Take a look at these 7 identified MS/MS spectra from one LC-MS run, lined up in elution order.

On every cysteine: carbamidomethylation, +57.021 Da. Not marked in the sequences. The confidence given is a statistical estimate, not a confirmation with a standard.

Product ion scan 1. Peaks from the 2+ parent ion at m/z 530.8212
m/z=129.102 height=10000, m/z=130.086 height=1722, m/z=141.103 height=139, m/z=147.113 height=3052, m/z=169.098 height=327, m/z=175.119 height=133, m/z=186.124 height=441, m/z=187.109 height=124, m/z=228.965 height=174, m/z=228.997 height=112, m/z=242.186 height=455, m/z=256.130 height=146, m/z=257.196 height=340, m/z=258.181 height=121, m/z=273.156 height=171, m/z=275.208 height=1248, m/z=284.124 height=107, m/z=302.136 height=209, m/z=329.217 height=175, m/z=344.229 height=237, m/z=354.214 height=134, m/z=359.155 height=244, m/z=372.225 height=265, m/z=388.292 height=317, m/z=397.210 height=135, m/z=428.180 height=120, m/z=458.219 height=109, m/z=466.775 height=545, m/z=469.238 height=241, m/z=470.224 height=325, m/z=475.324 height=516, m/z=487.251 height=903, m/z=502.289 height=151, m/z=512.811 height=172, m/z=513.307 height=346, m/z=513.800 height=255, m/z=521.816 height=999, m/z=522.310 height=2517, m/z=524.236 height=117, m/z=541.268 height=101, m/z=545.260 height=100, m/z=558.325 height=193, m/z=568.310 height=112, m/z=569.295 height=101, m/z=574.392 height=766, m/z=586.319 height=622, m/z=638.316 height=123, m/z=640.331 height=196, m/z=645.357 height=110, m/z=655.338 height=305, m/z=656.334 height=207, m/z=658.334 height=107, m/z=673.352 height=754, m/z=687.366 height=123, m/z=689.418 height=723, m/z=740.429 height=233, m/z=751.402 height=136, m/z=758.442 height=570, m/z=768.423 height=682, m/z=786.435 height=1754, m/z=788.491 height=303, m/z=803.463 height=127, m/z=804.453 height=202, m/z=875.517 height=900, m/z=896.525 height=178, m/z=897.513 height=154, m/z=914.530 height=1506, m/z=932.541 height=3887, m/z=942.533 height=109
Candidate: KGSVDVSLKK (prob. 0.99)
Modifications: none
Elemental formula: C46H85N13O15
Bond coverage: 9 of 9
Stretches of unproven order: none
Fragment assignments:
ion	m/z
y1-H2O	129.102
y1-NH3	130.086
y1	147.113
b2-NH3	169.098
b2	186.124
internal SV	187.109
internal LK	242.186
b3-NH3	256.130
y2-H2O	257.196
y2-NH3	258.181
b3	273.156
y2	275.208
internal SVD-H2O	284.124
internal SVD	302.136
internal SLK	329.217
a4	344.229
b4-H2O	354.214
internal GSVD	359.155
b4	372.225
y3	388.292
y9++	466.775
b5-H2O	469.238
b5-NH3	470.224
y4	475.324
b5	487.251
p-H2O++	521.816
p-NH3++	522.310
a6	558.325
b6-H2O	568.310
b6-NH3	569.295
y5	574.392
b6	586.319
a7	645.357
b7-H2O	655.338
b7	673.352
y6	689.418
a8	758.442
b8-H2O	768.423
b8	786.435
y7	788.491
y8	875.517
b9-H2O	896.525
b9	914.530
y9	932.541

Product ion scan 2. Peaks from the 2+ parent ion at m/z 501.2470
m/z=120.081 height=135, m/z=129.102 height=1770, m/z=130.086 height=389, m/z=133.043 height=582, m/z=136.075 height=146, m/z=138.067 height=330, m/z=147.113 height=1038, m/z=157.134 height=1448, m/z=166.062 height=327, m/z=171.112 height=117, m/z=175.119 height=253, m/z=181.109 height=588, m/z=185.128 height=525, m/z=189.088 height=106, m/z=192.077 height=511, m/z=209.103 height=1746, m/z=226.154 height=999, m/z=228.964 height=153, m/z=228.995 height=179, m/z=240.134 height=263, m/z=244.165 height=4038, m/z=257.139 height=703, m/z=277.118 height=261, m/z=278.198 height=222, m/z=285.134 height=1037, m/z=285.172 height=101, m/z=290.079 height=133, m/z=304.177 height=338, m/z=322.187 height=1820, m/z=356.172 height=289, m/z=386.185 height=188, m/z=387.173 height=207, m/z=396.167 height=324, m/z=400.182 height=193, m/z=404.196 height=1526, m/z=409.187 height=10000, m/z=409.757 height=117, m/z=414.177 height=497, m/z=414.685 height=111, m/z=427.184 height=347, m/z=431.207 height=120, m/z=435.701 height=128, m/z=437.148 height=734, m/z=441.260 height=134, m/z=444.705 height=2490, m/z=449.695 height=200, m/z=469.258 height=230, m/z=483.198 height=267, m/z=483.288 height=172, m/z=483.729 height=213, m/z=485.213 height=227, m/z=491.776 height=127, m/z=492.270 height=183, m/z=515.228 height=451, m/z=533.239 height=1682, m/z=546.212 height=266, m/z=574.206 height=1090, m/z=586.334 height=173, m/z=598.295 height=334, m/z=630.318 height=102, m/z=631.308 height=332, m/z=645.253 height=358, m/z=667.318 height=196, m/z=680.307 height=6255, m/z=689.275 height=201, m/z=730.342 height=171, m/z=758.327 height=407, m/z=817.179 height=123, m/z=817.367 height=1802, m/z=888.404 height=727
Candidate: LAHFECPK (prob. 0.99)
Modifications: only the fixed ones
Elemental formula: C45H68N12O12S
Bond coverage: 7 of 7
Stretches of unproven order: none
Fragment assignments:
ion	m/z
immonium F	120.081
y1-H2O	129.102
y1-NH3	130.086
immonium C(cam)	133.043
y1	147.113
a2	157.134
internal AH-CO	181.109
b2	185.128
internal AH	209.103
y2-H2O	226.154
y2	244.165
internal HF-CO	257.139
internal FE	277.118
internal HF	285.134
internal EC	290.079
b3-H2O	304.177
b3	322.187
internal AHF	356.172
y3-H2O	386.185
y3-NH3	387.173
internal HFE-H2O	396.167
y6-H2O++	400.182
y3	404.196
y6++	409.187
internal HFE	414.177
y7-H2O++	435.701
internal FEC	437.148
a4	441.260
y7++	444.705
b4	469.258
internal AHFE	485.213
y4-H2O	515.228
y4	533.239
internal HFEC	574.206
b5	598.295
y5	680.307
b6	758.327
y6	817.367
y7	888.404

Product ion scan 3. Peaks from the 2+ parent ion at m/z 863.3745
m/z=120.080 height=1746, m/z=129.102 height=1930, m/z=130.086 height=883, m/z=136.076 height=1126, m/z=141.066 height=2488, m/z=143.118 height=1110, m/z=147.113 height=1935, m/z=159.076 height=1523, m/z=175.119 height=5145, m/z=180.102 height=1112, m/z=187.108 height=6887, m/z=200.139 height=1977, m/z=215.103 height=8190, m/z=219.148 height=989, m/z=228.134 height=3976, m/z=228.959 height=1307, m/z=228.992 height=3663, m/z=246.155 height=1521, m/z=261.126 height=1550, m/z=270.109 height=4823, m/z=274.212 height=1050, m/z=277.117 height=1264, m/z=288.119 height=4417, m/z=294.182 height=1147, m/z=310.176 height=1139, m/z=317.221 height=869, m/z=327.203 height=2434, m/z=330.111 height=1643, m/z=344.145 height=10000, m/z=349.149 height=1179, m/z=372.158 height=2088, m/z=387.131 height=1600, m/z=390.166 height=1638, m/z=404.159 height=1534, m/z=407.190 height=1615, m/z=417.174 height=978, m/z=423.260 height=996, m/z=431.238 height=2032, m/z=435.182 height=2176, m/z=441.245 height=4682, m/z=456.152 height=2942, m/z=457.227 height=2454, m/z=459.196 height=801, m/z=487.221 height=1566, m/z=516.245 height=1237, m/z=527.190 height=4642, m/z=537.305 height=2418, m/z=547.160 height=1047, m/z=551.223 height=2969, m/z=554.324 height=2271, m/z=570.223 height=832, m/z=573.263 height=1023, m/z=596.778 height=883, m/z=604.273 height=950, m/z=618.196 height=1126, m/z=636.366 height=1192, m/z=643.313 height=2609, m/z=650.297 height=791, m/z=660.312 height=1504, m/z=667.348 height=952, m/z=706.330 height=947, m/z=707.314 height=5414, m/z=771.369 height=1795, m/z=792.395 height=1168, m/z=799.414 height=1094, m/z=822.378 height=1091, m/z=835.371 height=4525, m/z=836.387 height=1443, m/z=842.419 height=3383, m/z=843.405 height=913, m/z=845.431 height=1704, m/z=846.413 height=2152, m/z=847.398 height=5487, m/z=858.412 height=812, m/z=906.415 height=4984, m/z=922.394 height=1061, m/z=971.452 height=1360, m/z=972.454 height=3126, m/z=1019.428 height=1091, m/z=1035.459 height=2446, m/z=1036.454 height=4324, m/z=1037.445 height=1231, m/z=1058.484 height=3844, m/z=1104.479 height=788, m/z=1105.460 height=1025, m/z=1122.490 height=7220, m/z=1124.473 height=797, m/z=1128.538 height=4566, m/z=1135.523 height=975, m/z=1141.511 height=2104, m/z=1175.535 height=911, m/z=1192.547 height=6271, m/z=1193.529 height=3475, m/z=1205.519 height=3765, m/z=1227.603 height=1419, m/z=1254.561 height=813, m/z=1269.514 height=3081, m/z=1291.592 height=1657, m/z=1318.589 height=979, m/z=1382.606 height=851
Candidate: DVEIM(ox)SEAQGVNM(ox)DR (prob. 0.99)
Modifications: oxidation on M5 and oxidation on M13
Elemental formula: C67H112N20O29S2
Bond coverage: 11 of 14
Stretches of unproven order: D1-V2, N12-D14
Fragment assignments:
ion	m/z
y1	175.119
a2	187.108
b2	215.103
internal SEA-H2O	270.109
internal SEA	288.119
b3	344.145
b4	457.227
y4	551.223
b5	604.273
y6-CH4SO	643.313
y5	650.297
y6	707.314
y7-CH4SO	771.369
y7	835.371
y8	906.415
y9-CH4SO	971.452
b9	1019.428
y9	1035.459
y10-CH4SO	1058.484
y10-H2O	1104.479
y10-NH3	1105.460
y10	1122.490
b11	1175.535
y11-CH4SO	1205.519
y11	1269.514
y12	1382.606

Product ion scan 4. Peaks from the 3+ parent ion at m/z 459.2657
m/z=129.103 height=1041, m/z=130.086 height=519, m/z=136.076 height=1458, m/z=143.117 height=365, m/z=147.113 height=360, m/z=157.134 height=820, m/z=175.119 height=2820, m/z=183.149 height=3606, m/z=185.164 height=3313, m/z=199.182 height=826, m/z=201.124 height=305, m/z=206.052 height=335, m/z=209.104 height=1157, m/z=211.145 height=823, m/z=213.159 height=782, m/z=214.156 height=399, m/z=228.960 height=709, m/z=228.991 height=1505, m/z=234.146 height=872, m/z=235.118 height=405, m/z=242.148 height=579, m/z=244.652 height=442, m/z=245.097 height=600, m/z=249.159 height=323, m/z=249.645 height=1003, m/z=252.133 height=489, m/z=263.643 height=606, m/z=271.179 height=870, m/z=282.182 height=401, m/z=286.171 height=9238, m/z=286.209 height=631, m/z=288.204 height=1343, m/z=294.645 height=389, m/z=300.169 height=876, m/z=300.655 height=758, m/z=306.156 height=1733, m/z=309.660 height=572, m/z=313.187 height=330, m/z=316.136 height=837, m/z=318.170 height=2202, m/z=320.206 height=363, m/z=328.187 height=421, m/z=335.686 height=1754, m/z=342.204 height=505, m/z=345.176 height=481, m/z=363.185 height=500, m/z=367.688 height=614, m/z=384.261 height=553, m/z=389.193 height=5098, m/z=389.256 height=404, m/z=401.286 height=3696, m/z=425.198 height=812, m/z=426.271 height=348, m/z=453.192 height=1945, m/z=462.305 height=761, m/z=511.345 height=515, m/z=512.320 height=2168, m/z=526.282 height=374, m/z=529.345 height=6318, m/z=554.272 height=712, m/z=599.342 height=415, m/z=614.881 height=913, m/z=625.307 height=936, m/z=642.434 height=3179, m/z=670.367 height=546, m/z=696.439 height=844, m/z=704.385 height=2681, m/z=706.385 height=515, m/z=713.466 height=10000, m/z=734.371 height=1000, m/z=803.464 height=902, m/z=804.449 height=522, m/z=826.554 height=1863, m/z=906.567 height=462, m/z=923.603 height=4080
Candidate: M(ox)PAHPIALQLIR (prob. 0.99)
Modifications: oxidation on M1
Elemental formula: C62H106N18O15S
Bond coverage: 11 of 11
Stretches of unproven order: none
Fragment assignments:
ion	m/z
y1	175.119
internal PI-CO	183.149
internal AH	209.104
internal PI	211.145
internal LQ-CO	214.156
internal HP	235.118
internal LQ	242.148
b2	245.097
b3-CH4SO	252.133
y2-NH3	271.179
internal PIA	282.182
y2	288.204
internal PAH	306.156
internal ALQ	313.187
b3	316.136
b7++	367.688
y3-NH3	384.261
b4-CH4SO	389.193
y3	401.286
a4	425.198
internal IALQ	426.271
b4	453.192
y8++	462.305
y4-NH3	512.320
y4	529.345
y11++	614.881
y5	642.434
b7-CH4SO	670.367
y6-NH3	696.439
y6	713.466
b7	734.371
y7	826.554
y8-NH3	906.567
y8	923.603

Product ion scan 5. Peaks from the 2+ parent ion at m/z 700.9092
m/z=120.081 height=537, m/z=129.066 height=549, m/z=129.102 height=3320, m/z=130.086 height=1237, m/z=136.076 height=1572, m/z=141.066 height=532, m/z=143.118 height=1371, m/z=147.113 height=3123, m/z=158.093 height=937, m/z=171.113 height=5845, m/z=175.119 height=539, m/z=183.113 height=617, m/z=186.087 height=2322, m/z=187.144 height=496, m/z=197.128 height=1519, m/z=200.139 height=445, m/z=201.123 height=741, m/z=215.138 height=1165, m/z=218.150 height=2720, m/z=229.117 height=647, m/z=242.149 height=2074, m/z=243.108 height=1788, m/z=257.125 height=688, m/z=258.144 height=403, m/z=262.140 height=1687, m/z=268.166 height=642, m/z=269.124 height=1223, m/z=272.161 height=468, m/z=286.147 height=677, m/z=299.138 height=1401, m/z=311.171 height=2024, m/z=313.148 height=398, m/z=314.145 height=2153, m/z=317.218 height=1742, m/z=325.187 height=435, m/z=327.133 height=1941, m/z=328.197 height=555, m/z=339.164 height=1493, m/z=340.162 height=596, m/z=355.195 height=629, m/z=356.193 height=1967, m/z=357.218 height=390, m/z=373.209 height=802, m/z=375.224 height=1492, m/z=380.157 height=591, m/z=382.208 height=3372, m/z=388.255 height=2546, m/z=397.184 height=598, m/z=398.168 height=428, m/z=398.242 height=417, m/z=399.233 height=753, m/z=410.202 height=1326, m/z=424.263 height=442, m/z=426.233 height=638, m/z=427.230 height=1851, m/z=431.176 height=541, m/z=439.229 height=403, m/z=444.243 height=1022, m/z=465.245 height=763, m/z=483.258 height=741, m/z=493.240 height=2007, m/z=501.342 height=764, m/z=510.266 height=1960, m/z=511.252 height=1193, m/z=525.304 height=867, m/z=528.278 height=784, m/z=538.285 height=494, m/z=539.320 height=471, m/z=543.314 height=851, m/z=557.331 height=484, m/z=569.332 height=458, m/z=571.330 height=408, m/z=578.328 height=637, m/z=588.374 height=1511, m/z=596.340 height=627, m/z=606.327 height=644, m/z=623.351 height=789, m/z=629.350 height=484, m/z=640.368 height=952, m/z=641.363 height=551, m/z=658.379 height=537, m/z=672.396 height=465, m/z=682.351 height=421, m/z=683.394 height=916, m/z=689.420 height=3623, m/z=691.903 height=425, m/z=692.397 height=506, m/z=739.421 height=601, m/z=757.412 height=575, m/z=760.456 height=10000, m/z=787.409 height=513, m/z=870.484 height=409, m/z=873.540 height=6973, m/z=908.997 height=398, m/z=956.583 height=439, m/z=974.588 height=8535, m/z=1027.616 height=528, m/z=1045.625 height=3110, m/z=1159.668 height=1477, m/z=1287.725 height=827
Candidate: LGANATIATSIAVAK (prob. 0.99)
Modifications: none
Elemental formula: C61H109N17O20
Bond coverage: 14 of 14
Stretches of unproven order: none
Fragment assignments:
ion	m/z
internal GA	129.066
y1-H2O	129.102
y1-NH3	130.086
a2	143.118
y1	147.113
internal AN-CO	158.093
b2	171.113
internal AN	186.087
internal TI-CO	187.144
internal TI-H2O	197.128
y2-H2O	200.139
y2-NH3	201.123
internal TI	215.138
y2	218.150
b3	242.149
internal GAN	243.108
internal ANA	257.125
internal SIA	272.161
internal GANA	314.145
y3	317.218
a4	328.197
b4-NH3	339.164
b4	356.193
internal IATS	373.209
y4	388.255
a5	399.233
b5-NH3	410.202
b5	427.230
y5	501.342
b6-H2O	510.266
b6-NH3	511.252
b6	528.278
y12-H2O++	571.330
y6	588.374
b7-H2O	623.351
b7	641.363
y7-NH3	672.396
y7	689.420
p-H2O++	691.903
p-NH3++	692.397
y8	760.456
y9	873.540
y10-H2O	956.583
y10	974.588
y11-H2O	1027.616
y11	1045.625
y12	1159.668
y14	1287.725

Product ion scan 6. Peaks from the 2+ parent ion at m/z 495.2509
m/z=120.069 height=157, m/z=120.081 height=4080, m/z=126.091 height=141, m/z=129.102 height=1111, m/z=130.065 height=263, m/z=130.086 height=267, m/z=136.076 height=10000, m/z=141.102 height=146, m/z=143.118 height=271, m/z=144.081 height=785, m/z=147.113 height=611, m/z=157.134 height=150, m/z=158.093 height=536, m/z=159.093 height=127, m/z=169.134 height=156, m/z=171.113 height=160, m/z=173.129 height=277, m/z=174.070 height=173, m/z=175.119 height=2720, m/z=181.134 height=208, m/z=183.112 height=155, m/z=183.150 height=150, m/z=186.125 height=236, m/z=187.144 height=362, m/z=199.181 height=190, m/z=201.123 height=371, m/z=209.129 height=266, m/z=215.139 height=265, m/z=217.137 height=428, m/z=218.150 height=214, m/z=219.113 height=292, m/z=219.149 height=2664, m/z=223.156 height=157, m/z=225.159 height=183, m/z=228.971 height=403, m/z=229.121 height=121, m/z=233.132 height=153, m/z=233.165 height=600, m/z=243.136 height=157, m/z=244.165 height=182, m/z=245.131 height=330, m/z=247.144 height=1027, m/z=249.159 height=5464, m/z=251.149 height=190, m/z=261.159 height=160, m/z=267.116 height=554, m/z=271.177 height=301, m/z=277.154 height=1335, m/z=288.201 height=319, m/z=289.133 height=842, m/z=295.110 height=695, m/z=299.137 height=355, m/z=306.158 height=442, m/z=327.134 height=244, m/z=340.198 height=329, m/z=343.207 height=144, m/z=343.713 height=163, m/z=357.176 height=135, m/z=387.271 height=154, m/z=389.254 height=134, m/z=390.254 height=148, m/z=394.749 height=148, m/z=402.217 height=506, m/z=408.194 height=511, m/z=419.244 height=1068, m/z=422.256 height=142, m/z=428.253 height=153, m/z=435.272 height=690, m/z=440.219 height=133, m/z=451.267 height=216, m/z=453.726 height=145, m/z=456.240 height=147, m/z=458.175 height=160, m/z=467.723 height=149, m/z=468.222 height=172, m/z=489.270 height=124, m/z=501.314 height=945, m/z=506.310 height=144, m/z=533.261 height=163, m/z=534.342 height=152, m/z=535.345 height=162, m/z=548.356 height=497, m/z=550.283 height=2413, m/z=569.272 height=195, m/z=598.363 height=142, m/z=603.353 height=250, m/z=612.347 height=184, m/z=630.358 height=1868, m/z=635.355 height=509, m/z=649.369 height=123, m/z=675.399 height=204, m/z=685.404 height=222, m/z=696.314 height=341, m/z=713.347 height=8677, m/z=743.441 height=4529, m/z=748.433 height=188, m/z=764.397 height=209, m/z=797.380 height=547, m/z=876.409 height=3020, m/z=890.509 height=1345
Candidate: LYYMLMR (prob. 0.99)
Modifications: none
Elemental formula: C46H72N10O10S2
Bond coverage: 6 of 6
Stretches of unproven order: none
Fragment assignments:
ion	m/z
immonium Y	136.076
y1-NH3	158.093
y1	175.119
internal ML-CO	217.137
internal ML	245.131
a2	249.159
internal YM-CO	267.116
b2	277.154
y2-NH3	289.133
internal YM	295.110
internal YY-CO	299.137
y2	306.158
internal YY	327.134
y5++	357.176
y3-NH3	402.217
internal YML	408.194
y3	419.244
b3	440.219
internal YYM	458.175
y4-NH3	533.261
y4	550.283
y5-NH3	696.314
y5	713.347
b6-H2O	797.380
y6	876.409

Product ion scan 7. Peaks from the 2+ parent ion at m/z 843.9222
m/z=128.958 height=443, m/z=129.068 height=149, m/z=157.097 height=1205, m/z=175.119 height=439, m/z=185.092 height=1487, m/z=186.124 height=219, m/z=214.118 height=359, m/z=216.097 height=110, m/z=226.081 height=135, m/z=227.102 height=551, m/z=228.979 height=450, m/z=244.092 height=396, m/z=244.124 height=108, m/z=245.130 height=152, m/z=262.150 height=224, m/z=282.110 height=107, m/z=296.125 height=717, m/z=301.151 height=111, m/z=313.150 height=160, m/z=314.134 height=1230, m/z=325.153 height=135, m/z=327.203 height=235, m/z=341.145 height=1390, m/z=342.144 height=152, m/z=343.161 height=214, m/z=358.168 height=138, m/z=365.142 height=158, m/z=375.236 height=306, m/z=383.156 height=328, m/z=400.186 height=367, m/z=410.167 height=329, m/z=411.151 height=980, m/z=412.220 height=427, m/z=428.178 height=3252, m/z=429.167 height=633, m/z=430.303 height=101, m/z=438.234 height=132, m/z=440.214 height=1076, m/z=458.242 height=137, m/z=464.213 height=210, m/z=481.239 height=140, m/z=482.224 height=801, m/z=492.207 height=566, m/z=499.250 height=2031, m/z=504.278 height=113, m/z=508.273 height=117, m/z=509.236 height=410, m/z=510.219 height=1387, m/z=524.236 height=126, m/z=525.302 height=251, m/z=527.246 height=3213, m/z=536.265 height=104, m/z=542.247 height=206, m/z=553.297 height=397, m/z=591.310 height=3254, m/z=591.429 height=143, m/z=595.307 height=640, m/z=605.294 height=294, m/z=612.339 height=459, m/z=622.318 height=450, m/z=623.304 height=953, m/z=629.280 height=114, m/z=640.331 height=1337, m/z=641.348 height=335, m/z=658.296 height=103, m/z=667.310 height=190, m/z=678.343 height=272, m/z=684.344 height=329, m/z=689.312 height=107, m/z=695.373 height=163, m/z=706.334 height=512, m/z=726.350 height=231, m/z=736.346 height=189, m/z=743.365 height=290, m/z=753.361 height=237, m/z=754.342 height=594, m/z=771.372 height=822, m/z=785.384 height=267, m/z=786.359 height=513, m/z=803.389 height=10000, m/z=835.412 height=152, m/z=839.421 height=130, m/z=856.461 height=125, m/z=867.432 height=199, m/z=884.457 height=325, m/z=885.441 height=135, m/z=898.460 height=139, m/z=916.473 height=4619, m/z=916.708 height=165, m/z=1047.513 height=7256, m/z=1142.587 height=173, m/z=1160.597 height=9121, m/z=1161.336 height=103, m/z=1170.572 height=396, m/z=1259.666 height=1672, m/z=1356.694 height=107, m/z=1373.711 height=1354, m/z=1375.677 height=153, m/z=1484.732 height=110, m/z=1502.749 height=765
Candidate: SPENVLMIPDSEISR (prob. 0.99)
Modifications: none
Elemental formula: C71H119N19O26S
Bond coverage: 13 of 14
Stretches of unproven order: S1-P2
Fragment assignments:
ion	m/z
a2	157.097
y1	175.119
b2	185.092
internal NV-CO	186.124
internal NV	214.118
internal EN-CO	216.097
internal EN-H2O	226.081
internal PE	227.102
internal EN	244.092
internal LM	245.130
y2	262.150
b3-H2O	296.125
b3	314.134
internal ENV-H2O	325.153
internal NVL	327.203
internal PEN	341.145
internal ENV	343.161
y3	375.236
b4-H2O	410.167
b4-NH3	411.151
b4	428.178
internal PENV	440.214
internal NVLM	458.242
a5	499.250
y4	504.278
b5-H2O	509.236
b5-NH3	510.219
b5	527.246
internal PDSEI	542.247
internal PENVL	553.297
y5	591.310
a6	612.339
b6-H2O	622.318
b6-NH3	623.304
internal PDSEIS	629.280
b6	640.331
y6-NH3	689.312
y6	706.334
y13-NH3++	743.365
b7-H2O	753.361
b7-NH3	754.342
b7	771.372
y7-H2O	785.384
y7-NH3	786.359
y7	803.389
p-NH3++	835.412
a8	856.461
b8-NH3	867.432
b8	884.457
y8-H2O	898.460
y8	916.473
y9	1047.513
y10-H2O	1142.587
y10	1160.597
y11	1259.666
y12-NH3	1356.694
y12	1373.711
y13-H2O	1484.732
y13	1502.749

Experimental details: Sample details: organism: Metallosphaera javensis and Candidatus Micrarchaeota ARM-1; material: whole cells; treatment: co-culture with symbiont ARM-1. Protease for the digest: trypsin. Run on Orbitrap Exploris 480, fragmented with HCD.